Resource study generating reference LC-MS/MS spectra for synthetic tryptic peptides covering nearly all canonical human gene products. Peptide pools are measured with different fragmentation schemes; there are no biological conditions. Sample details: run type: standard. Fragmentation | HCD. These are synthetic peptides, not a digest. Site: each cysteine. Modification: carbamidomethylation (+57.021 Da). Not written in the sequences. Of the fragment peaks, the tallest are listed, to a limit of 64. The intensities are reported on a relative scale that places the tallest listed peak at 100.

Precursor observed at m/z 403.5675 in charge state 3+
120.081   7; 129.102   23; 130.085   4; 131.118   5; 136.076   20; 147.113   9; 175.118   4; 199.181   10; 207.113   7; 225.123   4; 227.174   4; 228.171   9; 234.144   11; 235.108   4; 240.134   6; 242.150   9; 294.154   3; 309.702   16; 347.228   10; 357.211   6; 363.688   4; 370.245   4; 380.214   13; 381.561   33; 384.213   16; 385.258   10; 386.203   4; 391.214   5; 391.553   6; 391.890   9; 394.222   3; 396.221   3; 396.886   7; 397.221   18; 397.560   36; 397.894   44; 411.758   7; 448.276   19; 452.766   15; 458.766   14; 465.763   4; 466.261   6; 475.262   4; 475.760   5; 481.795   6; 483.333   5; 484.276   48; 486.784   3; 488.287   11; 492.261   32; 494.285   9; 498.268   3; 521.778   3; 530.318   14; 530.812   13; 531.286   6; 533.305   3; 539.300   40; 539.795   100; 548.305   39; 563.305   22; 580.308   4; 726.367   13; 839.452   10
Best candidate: LQKIYDTLSK
P(correct): 99%
Also possible: nothing close
Mods: none; Chemical formula: C55H93N13O17; Theoretical neutral mass: 1207.6812 Da
Matched peaks:
y9-NH3++ 539.795
y8++ 484.276
parent-NH3+++ 397.894
y9-H2O++ 539.300
y9++ 548.305
parent-H2O+++ 397.560
y1-H2O 129.102
y5 563.305
immonium Y 136.076
y4 448.276
y6 726.367
y2 234.144
y7 839.452
y3 347.228
y1 147.113
b2 242.150
y8-NH3++ 475.760
b4 483.333
b2-NH3 225.123
y6++ 363.688
b3 370.245
y1-NH3 130.085
int. QKIY 533.305